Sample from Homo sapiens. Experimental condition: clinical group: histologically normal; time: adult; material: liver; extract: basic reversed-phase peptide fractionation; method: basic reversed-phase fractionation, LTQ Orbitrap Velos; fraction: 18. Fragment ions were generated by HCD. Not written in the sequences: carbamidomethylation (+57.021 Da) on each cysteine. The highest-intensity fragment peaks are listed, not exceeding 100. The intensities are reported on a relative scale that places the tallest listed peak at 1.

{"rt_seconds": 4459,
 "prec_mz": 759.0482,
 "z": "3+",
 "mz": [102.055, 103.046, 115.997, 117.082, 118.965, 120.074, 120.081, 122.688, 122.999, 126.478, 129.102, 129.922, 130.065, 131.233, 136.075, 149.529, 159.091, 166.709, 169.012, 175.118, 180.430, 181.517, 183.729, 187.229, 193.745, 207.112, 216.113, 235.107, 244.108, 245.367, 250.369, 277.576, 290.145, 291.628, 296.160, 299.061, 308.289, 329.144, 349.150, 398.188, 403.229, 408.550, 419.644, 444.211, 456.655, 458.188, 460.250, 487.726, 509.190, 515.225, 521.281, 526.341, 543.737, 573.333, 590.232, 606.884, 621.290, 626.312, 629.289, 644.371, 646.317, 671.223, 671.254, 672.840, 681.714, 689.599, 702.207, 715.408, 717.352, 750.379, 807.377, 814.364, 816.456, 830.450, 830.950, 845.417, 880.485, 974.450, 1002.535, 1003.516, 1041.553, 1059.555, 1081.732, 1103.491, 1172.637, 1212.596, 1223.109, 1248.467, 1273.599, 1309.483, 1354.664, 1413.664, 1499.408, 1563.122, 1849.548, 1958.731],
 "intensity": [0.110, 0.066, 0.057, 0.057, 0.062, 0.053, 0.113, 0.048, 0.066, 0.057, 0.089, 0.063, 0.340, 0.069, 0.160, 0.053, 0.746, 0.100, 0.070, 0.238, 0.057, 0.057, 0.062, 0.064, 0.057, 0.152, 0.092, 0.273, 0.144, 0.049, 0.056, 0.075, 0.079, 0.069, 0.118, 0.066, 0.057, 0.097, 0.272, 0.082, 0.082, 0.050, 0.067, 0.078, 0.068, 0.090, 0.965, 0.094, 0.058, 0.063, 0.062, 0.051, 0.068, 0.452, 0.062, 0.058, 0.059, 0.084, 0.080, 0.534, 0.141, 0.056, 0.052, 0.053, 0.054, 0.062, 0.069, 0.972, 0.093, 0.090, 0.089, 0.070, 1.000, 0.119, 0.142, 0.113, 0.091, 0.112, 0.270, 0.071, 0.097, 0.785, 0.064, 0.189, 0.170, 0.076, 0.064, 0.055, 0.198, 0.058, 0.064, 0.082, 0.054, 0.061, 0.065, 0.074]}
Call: YANPSLAQEELGWTAALGLDR (99%)
Chemical formula: C101H155N27O33
Calculated mass: 2274.1281 Da
Precursor mass error: -2.3 ppm
Cleavages seen: 17 of 20
Taxon: Homo sapiens
Order not shown by the fragments: Y1-A2, P4-L6
Fragment matches: y(1) at 175.12 | y(2) at 290.15 | y(3) at 403.23 | y(4) at 460.25 | y(5) at 573.33 | y(6) at 644.37 | y(7) at 715.41 | y(8) at 816.46 | y(9) at 1002.54 | y(10) at 1059.56 | y(11) at 1172.64 | b(2) at 235.11 | b(3) at 349.15 | b(6) at 646.32 | b(7) at 717.35 | b(8) at 845.42 | b(9) at 974.45 | b(10) at 1103.49 | b(12) at 1273.60 | y(10)-H2O at 1041.55 | y(10)-H2O^2 at 521.28 | b(5)-H2O at 515.23 | b(6)-NH3 at 629.29 | a(2) at 207.11 | internal GW-CO at 216.11 | internal GW at 244.11 | internal AQE at 329.14 | internal AQEE at 458.19 | internal PSLAQE at 626.31 | Imm-E at 102.06 | Imm-Y at 136.08 | Imm-W at 159.09